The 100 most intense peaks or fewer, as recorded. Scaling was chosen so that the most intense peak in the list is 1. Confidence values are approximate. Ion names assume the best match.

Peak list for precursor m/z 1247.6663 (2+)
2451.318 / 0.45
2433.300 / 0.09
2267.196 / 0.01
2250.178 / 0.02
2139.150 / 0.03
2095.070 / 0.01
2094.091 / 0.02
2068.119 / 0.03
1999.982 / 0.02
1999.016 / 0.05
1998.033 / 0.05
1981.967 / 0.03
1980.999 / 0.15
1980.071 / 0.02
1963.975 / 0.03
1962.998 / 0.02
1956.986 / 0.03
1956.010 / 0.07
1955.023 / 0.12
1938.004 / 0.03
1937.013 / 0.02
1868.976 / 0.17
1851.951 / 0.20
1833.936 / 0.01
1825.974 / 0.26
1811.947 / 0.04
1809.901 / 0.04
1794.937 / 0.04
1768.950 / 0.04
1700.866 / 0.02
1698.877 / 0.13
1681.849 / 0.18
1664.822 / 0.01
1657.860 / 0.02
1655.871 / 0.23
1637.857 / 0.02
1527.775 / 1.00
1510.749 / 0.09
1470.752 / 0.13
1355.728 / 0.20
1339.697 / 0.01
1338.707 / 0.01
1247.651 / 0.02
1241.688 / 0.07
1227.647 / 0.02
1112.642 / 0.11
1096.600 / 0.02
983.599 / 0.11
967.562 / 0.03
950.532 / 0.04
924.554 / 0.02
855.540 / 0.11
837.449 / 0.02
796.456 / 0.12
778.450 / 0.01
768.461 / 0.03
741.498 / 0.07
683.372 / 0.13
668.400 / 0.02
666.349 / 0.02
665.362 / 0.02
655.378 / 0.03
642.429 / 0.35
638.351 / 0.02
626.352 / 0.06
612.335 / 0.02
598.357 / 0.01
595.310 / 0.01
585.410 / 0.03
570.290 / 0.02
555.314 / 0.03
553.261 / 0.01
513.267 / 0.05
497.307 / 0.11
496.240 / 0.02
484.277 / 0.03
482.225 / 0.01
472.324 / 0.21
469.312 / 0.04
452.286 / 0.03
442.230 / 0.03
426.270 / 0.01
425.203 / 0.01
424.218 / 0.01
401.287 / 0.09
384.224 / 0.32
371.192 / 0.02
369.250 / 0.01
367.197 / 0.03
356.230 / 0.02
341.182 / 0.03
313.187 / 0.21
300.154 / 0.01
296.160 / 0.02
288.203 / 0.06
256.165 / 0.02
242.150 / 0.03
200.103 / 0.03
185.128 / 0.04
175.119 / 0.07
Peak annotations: y1 +R at 175.119; y2 +L at 288.203; y3 +L at 401.287; y4 +A at 472.324; y5 +I at 585.410; y6 +G at 642.429; y7 +V at 741.498; y8 +N at 855.540; y9 +Q at 983.599; y10 +E at 1112.642; y11 +E at 1241.688; y12 +N at 1355.728; y13 +D at 1470.752; y14 +G at 1527.775; y15 +K[Carbamyl] at 1698.877; y16 +L at 1811.947; y17 +G at 1868.976; y18 +E at 1998.033; b2 +AL at 185.128; b3 +Q at 313.187; b4 +A at 384.224; b5 +I at 497.307; b6 +E at 626.352; b7 +G at 683.372; b8 +L at 796.456; b9 +K[Carbamyl] at 967.562; y11-18^2 at 612.335; y12-17 at 1338.707; y14-17 at 1510.749; y15-17 at 1681.849; y16-17 at 1794.937; y17-17 at 1851.951; y18-17 at 1980.999; y19-17 at 2094.091; b3-17 at 296.160; b4-17 at 367.197; b7-18 at 665.362; b7-17 at 666.349; b8-18 at 778.450; b9-17 at 950.532; a4 at 356.230; a5 at 469.312; a6 at 598.357; a7 at 655.378; a8 at 768.461; internal QA at 200.103; internal LQ at 242.150; internal IEG at 300.154; internal AIEG at 371.192; internal LQAI at 426.270; internal QAIE at 442.230
Likeliest peptide: ALQAIEGLK[Carbamyl]GDNEEQNVGIALLR 0.90
Calculated monoisotopic mass: 2493.3187 Da; Error: -0.3 ppm; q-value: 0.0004; From protein: Chaperonin GroEL (groEL, P30718); Species: Pseudomonas aeruginosa

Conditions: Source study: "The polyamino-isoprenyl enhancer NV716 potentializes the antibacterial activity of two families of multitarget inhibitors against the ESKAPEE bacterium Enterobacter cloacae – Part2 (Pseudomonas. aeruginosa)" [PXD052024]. The sample derives from Pseudomonas aeruginosa BWHPSA046. Conditions of this sample: strain: PAO1; material: total cell lysate; extract: streptavidin enrichment of desthiobiotin-clicked proteins. The enzyme used for digestion was trypsin. The instrument was Q Exactive Plus. Note that fragments of known charge are reported as if singly charged.